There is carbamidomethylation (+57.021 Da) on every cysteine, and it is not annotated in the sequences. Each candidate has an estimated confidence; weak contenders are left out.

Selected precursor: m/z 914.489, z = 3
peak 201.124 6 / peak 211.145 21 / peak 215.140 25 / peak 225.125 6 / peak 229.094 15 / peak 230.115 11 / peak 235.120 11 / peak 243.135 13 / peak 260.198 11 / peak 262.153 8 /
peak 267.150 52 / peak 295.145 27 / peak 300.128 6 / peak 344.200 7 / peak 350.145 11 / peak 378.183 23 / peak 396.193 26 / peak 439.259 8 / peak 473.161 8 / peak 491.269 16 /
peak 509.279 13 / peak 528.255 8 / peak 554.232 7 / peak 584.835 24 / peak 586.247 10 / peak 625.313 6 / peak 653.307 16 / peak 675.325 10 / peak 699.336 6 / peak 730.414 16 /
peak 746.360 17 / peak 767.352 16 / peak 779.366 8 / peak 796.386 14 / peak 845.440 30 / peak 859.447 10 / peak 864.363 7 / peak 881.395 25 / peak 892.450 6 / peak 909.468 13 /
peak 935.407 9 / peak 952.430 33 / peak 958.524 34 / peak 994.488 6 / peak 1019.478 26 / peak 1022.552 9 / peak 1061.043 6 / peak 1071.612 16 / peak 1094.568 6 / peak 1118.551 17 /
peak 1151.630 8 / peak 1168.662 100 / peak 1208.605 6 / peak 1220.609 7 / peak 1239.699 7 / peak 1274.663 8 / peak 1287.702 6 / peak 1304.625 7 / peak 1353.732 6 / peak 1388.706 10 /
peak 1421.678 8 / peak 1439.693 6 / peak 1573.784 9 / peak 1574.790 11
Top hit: FFTLIPHDFGVNNAPLLDNNEIIK
Confidence: 0.90
Formula: C128H193N31O36 | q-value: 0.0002 | Measured neutral mass: 2740.445 Da | Residues the ladder does not order: I5-V11, N19-I22, I23-K24
Labelled peaks: internal IP at 211.145 | internal TL at 215.140 | internal EI-H2O at 225.125 | internal NN at 229.094 | internal PH at 235.120 | internal EI at 243.135 | y_2 at 260.198 | a_2 at 267.150 | b_2 at 295.145 | internal PHD at 350.145 | b_3-H2O at 378.183 | b_3 at 396.193 | internal PLLD at 439.259 | b_4-H2O at 491.269 | b_4 at 509.279 | y_10(2+) at 584.835 | internal PHDFGV at 653.307 | y_6 at 730.414 | y_7 at 845.440 | y_8 at 958.524 | y_9 at 1071.612 | y_10-NH3 at 1151.630 | y_10 at 1168.662 | y_11 at 1239.699 | b_11 at 1274.663 | y_12 at 1353.732 | b_12 at 1388.706 | b_14 at 1573.784 | b_14 13C at 1574.790

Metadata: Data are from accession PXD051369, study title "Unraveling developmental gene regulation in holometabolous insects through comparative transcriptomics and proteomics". The sample derives from Bombyx mori. Experimental condition: material: whole animal; time: pupa, day 3 post-pupation; stage: pupa. The peptides result from digestion with trypsin. Spectra were recorded on Orbitrap Exploris 480 using HCD fragmentation.